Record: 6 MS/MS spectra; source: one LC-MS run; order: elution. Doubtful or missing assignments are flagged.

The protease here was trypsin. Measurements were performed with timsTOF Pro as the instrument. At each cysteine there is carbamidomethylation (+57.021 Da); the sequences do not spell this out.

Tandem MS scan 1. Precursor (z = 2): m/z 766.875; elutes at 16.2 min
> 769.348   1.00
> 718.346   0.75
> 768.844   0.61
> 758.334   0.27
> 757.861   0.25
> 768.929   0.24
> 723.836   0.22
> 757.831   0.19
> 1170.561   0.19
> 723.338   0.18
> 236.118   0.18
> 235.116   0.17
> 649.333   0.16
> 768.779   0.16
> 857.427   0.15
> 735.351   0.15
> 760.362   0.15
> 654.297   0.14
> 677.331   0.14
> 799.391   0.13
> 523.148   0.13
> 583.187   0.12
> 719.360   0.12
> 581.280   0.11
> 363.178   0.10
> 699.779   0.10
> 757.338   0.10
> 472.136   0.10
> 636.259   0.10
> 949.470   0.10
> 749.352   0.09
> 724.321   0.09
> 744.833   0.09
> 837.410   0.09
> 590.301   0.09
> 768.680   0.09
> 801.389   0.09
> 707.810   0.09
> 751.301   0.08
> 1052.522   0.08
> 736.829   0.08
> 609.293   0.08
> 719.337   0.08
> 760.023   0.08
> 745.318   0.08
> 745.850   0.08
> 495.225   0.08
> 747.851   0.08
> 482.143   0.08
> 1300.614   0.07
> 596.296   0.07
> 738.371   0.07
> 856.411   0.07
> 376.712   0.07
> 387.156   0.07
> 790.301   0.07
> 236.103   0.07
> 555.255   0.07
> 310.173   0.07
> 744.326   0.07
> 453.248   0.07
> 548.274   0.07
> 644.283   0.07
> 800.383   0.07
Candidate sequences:
1. PHQGSGLGPGTYSFK - 0.70
Peak assignments: 799.391 y7, 856.411 y8, 1170.561 y12, 718.346 y14 2+, 235.116 b2, 363.178 b3, 677.331 b7, 548.274 y11-H2O 2+, 649.333 a7, 757.861 prec-H2O 2+

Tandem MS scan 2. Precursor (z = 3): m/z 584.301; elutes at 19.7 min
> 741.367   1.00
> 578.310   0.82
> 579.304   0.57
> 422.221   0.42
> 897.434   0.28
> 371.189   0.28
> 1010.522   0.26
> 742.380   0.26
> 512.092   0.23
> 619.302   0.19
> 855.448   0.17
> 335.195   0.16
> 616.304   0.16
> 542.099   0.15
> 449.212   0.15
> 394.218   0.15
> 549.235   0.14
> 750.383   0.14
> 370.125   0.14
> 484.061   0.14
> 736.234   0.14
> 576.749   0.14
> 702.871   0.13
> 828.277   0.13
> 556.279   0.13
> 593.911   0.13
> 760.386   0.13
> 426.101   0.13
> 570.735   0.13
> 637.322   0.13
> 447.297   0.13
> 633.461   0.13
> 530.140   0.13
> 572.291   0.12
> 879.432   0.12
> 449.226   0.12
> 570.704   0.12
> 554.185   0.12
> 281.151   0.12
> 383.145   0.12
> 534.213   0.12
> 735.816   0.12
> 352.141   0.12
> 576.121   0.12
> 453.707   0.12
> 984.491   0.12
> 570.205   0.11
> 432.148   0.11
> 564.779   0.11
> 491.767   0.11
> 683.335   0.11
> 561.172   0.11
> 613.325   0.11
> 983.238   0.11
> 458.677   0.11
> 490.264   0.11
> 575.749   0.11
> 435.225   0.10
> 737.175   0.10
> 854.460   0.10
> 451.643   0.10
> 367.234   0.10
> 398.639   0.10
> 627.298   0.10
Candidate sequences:
1. HLKPYEEIYGVSSTK - 0.80
Peak assignments: 335.195 y3, 422.221 y4, 578.310 y6, 741.367 y7, 371.189 y7 2+, 854.460 y8, 897.434 b7, 449.226 b7 2+, 1010.522 b8, 281.151 y6-NH3 2+, 742.380 y13-NH3 2+, 750.383 b6-H2O, 879.432 b7-H2O

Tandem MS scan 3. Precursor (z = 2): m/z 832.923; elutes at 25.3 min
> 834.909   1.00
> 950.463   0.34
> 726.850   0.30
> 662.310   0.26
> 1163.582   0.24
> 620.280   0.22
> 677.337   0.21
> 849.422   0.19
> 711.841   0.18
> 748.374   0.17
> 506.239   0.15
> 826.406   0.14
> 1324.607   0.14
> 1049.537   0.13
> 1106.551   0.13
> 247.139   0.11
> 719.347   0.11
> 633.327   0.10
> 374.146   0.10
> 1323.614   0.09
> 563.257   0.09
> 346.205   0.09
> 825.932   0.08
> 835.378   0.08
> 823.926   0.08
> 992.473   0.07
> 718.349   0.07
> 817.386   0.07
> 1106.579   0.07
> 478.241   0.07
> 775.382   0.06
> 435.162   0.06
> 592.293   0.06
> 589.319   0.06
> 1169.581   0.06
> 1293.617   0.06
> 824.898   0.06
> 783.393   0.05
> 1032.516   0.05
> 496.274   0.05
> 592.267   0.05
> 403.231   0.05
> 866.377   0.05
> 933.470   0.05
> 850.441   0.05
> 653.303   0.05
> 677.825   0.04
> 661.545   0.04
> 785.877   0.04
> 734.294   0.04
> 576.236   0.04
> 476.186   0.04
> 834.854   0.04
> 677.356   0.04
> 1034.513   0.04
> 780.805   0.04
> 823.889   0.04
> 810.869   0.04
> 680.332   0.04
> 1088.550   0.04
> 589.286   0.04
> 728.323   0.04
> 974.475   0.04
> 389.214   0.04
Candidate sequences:
1. VIVSN[Ammonia-loss]HNLTDTVQNK - 0.40
Peak assignments: 389.214 y3, 589.319 y5, 1032.516 y9, 1169.581 y10, 726.850 y13 2+, 783.393 y14 2+, 496.274 b5, 633.327 b6, 589.286 b11 2+, 718.349 y13-NH3 2+, 823.926 prec-H2O 2+

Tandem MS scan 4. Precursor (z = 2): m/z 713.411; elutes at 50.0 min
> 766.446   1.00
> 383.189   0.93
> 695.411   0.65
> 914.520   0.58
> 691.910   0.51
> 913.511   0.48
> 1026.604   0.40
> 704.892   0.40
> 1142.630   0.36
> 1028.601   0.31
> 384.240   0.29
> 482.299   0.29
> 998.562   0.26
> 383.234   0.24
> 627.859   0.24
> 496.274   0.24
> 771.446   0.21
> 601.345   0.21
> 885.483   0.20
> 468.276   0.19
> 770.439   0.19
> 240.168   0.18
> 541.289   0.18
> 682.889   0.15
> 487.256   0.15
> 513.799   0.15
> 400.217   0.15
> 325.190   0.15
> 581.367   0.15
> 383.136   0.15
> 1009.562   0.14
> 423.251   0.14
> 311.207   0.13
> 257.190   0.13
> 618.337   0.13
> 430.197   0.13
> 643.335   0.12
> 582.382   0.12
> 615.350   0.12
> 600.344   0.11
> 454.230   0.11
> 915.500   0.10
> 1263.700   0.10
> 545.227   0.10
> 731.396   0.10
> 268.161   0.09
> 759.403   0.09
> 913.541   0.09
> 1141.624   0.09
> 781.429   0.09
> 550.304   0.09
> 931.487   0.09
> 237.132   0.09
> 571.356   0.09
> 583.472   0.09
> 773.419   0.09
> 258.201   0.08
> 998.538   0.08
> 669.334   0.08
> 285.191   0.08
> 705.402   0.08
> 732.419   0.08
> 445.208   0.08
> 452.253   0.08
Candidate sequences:
1. K[Carbamyl]LDLFANVVHVK - 0.90
Peak assignments: 383.234 y3, 482.299 y4, 581.367 y5, 695.411 y6, 766.446 y7, 913.511 y8, 1026.604 y9, 513.799 y9 2+, 1141.624 y10, 627.859 y11 2+, 285.191 b2, 400.217 b3, 731.396 b6, 1009.562 y9-NH3, 268.161 b2-NH3, 383.189 b3-NH3, 496.274 b4-NH3, 643.335 b5-NH3, 257.190 a2, 704.892 prec-NH3 2+, 237.132 internal VH

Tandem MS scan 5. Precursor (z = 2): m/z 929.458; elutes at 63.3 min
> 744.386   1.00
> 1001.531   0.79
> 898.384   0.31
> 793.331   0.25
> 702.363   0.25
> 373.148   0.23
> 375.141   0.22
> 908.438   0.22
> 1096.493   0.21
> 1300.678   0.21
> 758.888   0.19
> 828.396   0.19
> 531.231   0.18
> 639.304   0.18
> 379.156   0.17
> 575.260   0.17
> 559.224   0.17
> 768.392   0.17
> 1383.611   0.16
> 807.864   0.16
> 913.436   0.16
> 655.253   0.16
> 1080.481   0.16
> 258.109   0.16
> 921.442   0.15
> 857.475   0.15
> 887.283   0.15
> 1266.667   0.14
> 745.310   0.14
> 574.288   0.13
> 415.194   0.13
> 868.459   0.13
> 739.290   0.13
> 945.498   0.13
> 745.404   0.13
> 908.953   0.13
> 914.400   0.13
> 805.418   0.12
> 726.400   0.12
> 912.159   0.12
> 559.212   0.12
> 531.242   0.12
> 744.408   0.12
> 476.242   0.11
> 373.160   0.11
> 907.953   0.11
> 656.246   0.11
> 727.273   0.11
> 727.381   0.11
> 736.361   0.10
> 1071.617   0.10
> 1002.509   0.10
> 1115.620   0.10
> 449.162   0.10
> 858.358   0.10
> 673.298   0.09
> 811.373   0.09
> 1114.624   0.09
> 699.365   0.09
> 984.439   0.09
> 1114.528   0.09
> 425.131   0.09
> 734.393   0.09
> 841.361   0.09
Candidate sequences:
1. WDAWNALGSLPK[Carbamyl]ETAR - 0.90
Peak assignments: 476.242 y4, 744.408 y6, 857.475 y7, 1001.531 y9, 1114.624 y10, 373.148 b3, 559.224 b4, 914.400 b8, 1114.528 b10, 726.400 y6-H2O, 727.381 y6-NH3, 734.393 y13-H2O 2+, 655.253 b5-H2O, 656.246 b5-NH3, 727.273 b6-NH3, 984.439 b9-NH3, 1096.493 b10-H2O, 531.231 a4, 1115.620 y10 M+1

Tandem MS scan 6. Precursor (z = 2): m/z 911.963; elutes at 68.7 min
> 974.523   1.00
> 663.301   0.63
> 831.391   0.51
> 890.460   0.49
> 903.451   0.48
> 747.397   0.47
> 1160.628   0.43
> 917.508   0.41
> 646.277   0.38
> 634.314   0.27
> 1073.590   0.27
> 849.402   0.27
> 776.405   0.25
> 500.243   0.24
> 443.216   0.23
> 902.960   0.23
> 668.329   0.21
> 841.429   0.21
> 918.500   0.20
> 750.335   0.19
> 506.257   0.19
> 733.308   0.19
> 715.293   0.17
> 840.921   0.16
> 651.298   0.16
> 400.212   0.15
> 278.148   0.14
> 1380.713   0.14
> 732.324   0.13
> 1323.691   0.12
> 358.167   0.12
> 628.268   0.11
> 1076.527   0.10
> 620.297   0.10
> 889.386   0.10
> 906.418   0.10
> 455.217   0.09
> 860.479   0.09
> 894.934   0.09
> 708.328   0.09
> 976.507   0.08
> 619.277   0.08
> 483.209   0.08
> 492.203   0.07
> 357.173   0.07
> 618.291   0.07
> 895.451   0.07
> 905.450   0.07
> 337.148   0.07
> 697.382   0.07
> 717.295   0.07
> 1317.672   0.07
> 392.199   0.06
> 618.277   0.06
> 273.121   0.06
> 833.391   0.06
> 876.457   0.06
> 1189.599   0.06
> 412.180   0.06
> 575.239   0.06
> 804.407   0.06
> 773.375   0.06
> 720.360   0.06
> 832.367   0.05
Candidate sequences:
1. AAEK[Carbamyl]GYSVGGLLQEVMK - 0.90
Peak assignments: 278.148 y2, 506.257 y4, 634.314 y5, 747.397 y6, 860.479 y7, 917.508 y8, 974.523 y9, 1073.590 y10, 1160.628 y11, 1323.691 y12, 1380.713 y13, 776.405 y14 2+, 840.921 y15 2+, 876.457 y16 2+, 443.216 b4, 500.243 b5, 663.301 b6, 750.335 b7, 849.402 b8, 906.418 b9, 1076.527 b11, 1189.599 b12, 1317.672 b13, 483.209 b5-NH3, 646.277 b6-NH3, 732.324 b7-H2O, 733.308 b7-NH3, 831.391 b8-H2O, 832.367 b8-NH3, 889.386 b9-NH3, 902.960 prec-H2O 2+, 903.451 prec-NH3 2+, 357.173 internal QEV, 358.167 internal EK[Carbamyl]G, 841.429 y15 2+ M+1